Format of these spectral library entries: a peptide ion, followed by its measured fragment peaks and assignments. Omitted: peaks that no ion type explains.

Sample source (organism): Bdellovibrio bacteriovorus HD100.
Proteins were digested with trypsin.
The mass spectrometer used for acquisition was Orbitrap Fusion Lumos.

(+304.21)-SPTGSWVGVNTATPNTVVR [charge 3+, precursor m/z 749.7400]
734.400 (100)(b5) 159.091 (76)(immonium W) 685.397 (69)(y6)
716.389 (56)(b5-H2O) 1072.571 (53)(y10) 920.478 (50)(b6)
786.444 (45)(y7) 857.482 (43)(y8) 1228.660 (41)(y12)
647.368 (31)(b4) 392.246 (30)(b1) 958.529 (30)(y9)
1076.569 (24)(b8) 1211.643 (22)(y12-NH3) 1055.556 (21)(y10-NH3)
892.485 (20)(a6) 1019.542 (18)(b7) 590.349 (16)(b3)
1054.562 (13)(y10-H2O) 706.405 (11)(a5) 216.097 (11)(internal-NT)
1210.657 (10)(y12-H2O) 902.466 (9)(b6-H2O) 668.374 (9)(y6-NH3)
1171.642 (9)(y11) 1175.637 (6)(b9)
Confidence: 99%

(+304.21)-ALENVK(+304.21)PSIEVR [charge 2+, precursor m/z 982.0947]
973.582 (100)(prec-NH3++) 700.397 (99)(y6) 274.187 (72)(y2)
376.251 (63)(b1) 1263.795 (61)(b6) 1587.943 (54)(y11)
1345.816 (47)(y9) 1132.698 (44)(y7) 618.378 (42)(b3)
1474.853 (36)(y10) 489.335 (32)(b2) 831.485 (32)(b5)
732.418 (31)(b4) 973.092 (26)(prec-H2O++) 1790.050 (22)(b11 M+1)
1689.998 (21)(b10) 673.407 (18)(y9++) 305.214 (18)(tag ion)
632.398 (16)(b6++) 348.257 (15)(a1) 1231.763 (12)(y8)
845.507 (12)(b10++) 1789.054 (11)(b11) 780.982 (11)(b9++)
Confidence: 99%

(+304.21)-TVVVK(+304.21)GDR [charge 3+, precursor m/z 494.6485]
175.119 (100)(y1) 505.330 (55)(b2) 654.413 (51)(b7++)
604.398 (47)(b3) 406.261 (31)(b1) 305.214 (25)(tag ion)
1076.678 (23)(y7) 977.605 (22)(y6) 568.388 (18)(b5++)
347.167 (17)(y3) 703.468 (17)(b4) 762.443 (15)(y4-NH3)
878.539 (14)(y5) 488.646 (11)(prec-H2O+++)
Confidence: 99%